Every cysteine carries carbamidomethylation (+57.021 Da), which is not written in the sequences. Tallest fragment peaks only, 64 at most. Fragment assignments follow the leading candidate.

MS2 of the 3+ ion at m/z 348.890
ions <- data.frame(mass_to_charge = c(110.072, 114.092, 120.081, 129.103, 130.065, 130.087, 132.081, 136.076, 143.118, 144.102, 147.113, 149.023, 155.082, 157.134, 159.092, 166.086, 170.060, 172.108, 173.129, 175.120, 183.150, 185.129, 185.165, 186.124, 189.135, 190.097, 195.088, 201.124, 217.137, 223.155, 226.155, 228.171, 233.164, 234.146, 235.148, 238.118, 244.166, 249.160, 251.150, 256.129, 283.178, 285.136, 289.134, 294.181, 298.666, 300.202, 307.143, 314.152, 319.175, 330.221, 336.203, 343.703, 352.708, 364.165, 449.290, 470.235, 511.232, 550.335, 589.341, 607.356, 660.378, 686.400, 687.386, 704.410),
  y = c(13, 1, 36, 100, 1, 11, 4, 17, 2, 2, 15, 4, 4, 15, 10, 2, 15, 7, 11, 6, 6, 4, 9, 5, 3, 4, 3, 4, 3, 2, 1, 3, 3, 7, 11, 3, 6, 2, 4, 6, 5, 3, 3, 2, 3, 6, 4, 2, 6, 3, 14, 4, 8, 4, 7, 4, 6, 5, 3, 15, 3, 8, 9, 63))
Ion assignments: y6+ 704.41, imm F 120.08, y5+ 607.36, y2+ 336.20, y6-NH3+ 687.39, a2+ 185.17, y6-H2O+ 686.40, y6++ 352.71, y3+ 449.29, y1-NH3+ 172.11, int. PGT 256.13, y2-NH3+ 319.18, y4+ 550.34, int. KPG 283.18, y6-H2O++ 343.70, int. PGT-H2O 238.12, y5-H2O+ 589.34, y1+ 189.14
Leading candidate: LVKPGTLFR(me)
Chance of being right: 0.90
Not ruled out: nothing close
Formula: C50H85N13O11
Monoisotopic mass: 1043.6492 Da
Explained intensity: 38%
Measured neutral mass: 1043.648 Da
Order not shown by the fragments: L1-K3

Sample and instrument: The sample analysed here came from Neurospora crassa. Conditions of this sample: strain: FGSC 2489; genotype: wild type; medium: Vogel's salts, pre-grown on 2% sucrose; treatment: D-galacturonic acid + L-rhamnose; dose: 1 mM each; time: 2 minute. Protein digestion was performed with trypsin. The spectra were recorded on Q Exactive.